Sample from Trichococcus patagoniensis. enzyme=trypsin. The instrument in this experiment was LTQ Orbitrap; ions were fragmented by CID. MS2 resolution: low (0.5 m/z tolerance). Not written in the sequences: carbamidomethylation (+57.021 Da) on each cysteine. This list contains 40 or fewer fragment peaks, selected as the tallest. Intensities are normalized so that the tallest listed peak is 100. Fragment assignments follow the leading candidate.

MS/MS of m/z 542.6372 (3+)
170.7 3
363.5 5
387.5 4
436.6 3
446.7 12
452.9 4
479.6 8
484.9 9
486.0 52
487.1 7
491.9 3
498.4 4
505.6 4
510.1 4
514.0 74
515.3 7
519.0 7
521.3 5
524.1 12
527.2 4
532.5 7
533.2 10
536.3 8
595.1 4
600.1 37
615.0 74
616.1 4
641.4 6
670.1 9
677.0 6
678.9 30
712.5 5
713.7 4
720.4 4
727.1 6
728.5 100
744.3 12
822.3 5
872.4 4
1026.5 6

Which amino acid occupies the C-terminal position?
R, that is, arginine.

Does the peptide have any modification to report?
No reportable modification.

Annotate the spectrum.
744.3 -> y6; 872.4 -> y7; 436.6 -> y7++; 1026.5 -> y9; 514.0 -> y9++; 615.0 -> y11++; 678.9 -> y12++; 728.5 -> y13++; 486.0 -> y13+++; 600.1 -> b6; 446.7 -> y12-H2O+++; 484.9 -> y8++ or b14+++; 670.1 -> y12-NH3++ or y12-H2O++

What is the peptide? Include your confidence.
AVVKSDGPKQENVVR
Probability: 99%